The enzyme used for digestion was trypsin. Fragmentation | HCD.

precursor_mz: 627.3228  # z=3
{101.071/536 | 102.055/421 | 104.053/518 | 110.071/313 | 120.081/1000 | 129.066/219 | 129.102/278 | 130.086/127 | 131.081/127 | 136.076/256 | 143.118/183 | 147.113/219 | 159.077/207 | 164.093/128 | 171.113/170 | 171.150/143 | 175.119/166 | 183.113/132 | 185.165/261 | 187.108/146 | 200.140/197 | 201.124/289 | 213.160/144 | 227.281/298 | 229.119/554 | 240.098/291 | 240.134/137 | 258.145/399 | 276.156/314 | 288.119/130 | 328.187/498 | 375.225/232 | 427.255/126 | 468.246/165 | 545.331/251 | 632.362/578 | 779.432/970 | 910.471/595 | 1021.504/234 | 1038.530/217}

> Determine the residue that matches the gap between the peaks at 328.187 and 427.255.
A residue mass of 99.068, that of valine (V), matches the observed gap of 99.068.

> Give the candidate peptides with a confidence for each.
LDVVSAEQQMFSGLVEK [99%]

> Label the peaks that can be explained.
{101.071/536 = Q immonium | 102.055/421 = E immonium | 104.053/518 = M immonium | 110.071/313 = unassigned | 120.081/1000 = F immonium | 129.066/219 = unassigned | 129.102/278 = y1-18 | 130.086/127 = y1-17 | 131.081/127 = internal-SA-28 | 136.076/256 = unassigned | 143.118/183 = internal-GL-28 | 147.113/219 = y1 | 159.077/207 = internal-SA | 164.093/128 = unassigned | 171.113/170 = internal-GL | 171.150/143 = unassigned | 175.119/166 = unassigned | 183.113/132 = unassigned | 185.165/261 = internal-LV-28 | 187.108/146 = internal-VS | 200.140/197 = unassigned | 201.124/289 = a2 | 213.160/144 = internal-LV | 227.281/298 = unassigned | 229.119/554 = b2 | 240.098/291 = unassigned | 240.134/137 = unassigned | 258.145/399 = y2-18 | 276.156/314 = y2 | 288.119/130 = internal-SAE | 328.187/498 = b3 | 375.225/232 = y3 | 427.255/126 = b4 | 468.246/165 = unassigned | 545.331/251 = y5 | 632.362/578 = y6 | 779.432/970 = y7 | 910.471/595 = y8 | 1021.504/234 = y9-17 | 1038.530/217 = y9}